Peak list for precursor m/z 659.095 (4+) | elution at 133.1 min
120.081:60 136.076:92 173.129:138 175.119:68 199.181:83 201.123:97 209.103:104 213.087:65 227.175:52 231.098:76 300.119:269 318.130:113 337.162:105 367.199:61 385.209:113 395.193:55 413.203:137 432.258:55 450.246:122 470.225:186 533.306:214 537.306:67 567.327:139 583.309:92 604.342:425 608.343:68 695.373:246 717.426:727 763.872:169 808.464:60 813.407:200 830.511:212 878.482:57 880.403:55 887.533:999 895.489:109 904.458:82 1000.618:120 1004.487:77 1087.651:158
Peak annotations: [(537.306, "y4"), (608.343, "y5 +A"), (695.373, "y6 +S"), (808.464, "y7 +L"), (895.489, "y8 +S"), (209.103, "b2 +AH"), (337.162, "b3 +Q"), (450.246, "b4 +L"), (763.872, "b14(2+)"), (813.407, "b15(2+) +V"), (904.458, "b17-H2O(2+)"), (136.076, "Imm-Y")]
Peptide candidates: {"AHQLPGQLTQEHDAVISLSAYNIK": 0.90}
Modifications: none; Chemical formula: C116H185N33O37; Calculated mass: 2632.3609 Da; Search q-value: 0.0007; Protein: CCM2 scaffolding protein (CCM2, A0A8V1AA01); Location: 131-154; Precursor neutral mass: 2632.351 Da; Order taken from the database: A1-H2, P5-A14, Y21-K24
Probable second peptide in the scan: ETSIGILATAVSR (2+), giving y1 175.119, b2 231.098, b3 318.130, y4 432.258, y5 533.306, y6 604.342, y7 717.426, y8 830.511, y9 887.533, y10 1000.618, y11 1087.651

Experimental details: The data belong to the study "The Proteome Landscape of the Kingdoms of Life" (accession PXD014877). Recorded for this sample: organism: Gallus gallus; fraction: high-pH fraction 7. The protease used was trypsin. Tandem mass spectra were obtained on Q Exactive by means of HCD fragmentation.